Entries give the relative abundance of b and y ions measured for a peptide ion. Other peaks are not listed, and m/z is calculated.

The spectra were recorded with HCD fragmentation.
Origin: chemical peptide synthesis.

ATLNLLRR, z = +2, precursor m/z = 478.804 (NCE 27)
173.092 48 b2
175.119 100 y1
286.176 9 b3
336.219 11 y5++
392.761 51 y6++
400.219 13 b4
443.285 17 y7++
444.304 13 y3
557.388 16 y4
671.431 9 y5
782.488 96 b7

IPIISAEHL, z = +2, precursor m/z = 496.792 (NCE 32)
132.102 2 y1
211.144 64 b2
269.161 40 y2
324.228 15 b3
391.724 1 y7++
398.203 9 y3
431.245 3 b8++
437.312 1 b4
440.250 71 y8++
469.241 8 y4
556.273 51 y5
595.381 1 b6
669.357 100 y6
724.424 3 b7
782.441 39 y7
861.483 2 b8
879.493 22 y8

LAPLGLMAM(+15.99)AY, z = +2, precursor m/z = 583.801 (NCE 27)
182.081 100 y1
185.128 3 b2
253.118 7 y2
282.181 2 b3
395.265 2 b4
400.154 4 y3
452.287 2 b5
471.191 4 y4
565.371 8 b6
602.231 5 y5
696.411 2 b7
767.448 3 b8
914.484 4 b9
982.474 2 y9
985.521 2 b10

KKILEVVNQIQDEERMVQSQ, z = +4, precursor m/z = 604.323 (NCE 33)
129.102 42 b2++
147.076 100 y1
234.108 29 y2
242.186 3 b4++
257.197 2 b2
356.242 2 b6++
362.167 2 y3
370.281 3 b3
405.776 2 b7++
462.797 4 b8++
483.365 2 b4
526.827 14 b9++
556.305 1 b14+++
608.339 4 b15+++
612.408 6 b5
711.476 10 b6
810.545 6 b7
924.588 3 b8
977.525 3 b16++
1027.059 5 b17++
1052.646 3 b9

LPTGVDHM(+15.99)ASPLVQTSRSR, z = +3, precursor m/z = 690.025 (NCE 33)
175.119 27 y1
211.144 35 b2
312.192 9 b3
369.213 13 b4
417.233 11 y7++
468.282 11 b5
505.284 7 y4
522.301 25 y9++
565.817 23 y10++
583.309 22 b6
601.336 80 y11++
606.332 10 y5
674.854 38 y12++
734.390 17 y6
743.383 100 y13++
800.897 42 y14++
850.431 9 y15++
878.942 51 y16++
903.962 9 b17++
929.465 75 y17++
977.992 22 y18++

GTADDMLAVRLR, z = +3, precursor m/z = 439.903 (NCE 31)
159.076 13 b2
175.119 10 y1
288.203 3 y2
307.708 4 y5++
364.250 9 y6++
429.771 53 y7++
444.304 1 y3
487.284 52 y8++
543.373 3 y4
544.798 60 y9++
580.316 100 y10++
614.410 6 y5
727.494 3 y6

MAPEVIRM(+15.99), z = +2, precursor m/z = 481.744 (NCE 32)
166.053 29 y1
203.085 13 b2
300.138 1 b3
322.154 5 y2
380.705 100 y6++
435.238 16 y3
534.307 53 y4
663.349 53 y5
760.402 38 y6
831.439 6 y7

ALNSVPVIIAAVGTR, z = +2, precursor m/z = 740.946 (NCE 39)
175.119 6 y1
185.128 15 b2
276.167 1 y2
299.171 6 b3
333.188 3 y3
386.203 5 b4
432.257 2 y4
503.294 3 y5
574.331 5 y6
687.415 6 y7
800.499 6 y8
899.567 2 y9
978.598 2 b10
996.620 100 y10
1095.688 3 y11
1182.720 3 y12
1296.763 1 y13